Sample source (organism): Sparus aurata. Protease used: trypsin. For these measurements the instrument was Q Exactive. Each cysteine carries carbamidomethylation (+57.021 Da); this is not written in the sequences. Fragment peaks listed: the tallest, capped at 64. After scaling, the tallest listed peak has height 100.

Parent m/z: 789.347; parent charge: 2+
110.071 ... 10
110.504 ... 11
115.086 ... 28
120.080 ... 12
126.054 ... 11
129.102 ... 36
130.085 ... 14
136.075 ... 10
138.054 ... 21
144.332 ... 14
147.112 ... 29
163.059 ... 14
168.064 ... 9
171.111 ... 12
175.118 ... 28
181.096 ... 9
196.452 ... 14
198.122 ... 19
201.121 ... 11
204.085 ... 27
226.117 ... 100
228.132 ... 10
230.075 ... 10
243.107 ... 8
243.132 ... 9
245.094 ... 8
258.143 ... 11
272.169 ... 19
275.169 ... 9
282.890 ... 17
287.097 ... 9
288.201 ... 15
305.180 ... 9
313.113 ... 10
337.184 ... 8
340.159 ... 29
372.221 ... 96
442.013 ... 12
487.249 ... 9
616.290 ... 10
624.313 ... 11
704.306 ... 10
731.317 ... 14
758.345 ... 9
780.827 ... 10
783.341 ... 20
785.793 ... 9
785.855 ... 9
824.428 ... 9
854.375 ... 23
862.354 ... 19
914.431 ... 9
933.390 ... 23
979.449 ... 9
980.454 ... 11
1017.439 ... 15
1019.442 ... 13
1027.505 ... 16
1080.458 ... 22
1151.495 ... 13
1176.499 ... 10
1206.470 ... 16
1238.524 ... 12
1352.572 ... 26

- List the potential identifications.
  PQNSAFAMDEDPQK
Conf.: high, 99%
Other possibilities: -

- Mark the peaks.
  120.080 immonium F | 129.102 y1-H2O | 130.085 y1-NH3 | 147.112 y1 | 198.122 a2 | 226.117 b2 | 243.107 int QN | 258.143 y2-NH3 | 275.169 y2 | 340.159 b3 | 372.221 y3 | 487.249 y4 | 616.290 y5 | 731.317 y6 | 780.827 prec-NH3²⁺ | 862.354 y7 | 933.390 y8 | 1080.458 y9 | 1151.495 y10 | 1206.470 b11 | 1238.524 y11 | 1352.572 y12

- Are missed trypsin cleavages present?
  None present.

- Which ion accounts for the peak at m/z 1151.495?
  m/z 1151.495, ion y10, the last 10 residues (AFAMDEDPQK), charge 1+.

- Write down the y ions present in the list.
  y1, y2, y3, y4, y5, y6, y7, y8, y9, y10, y11 and y12.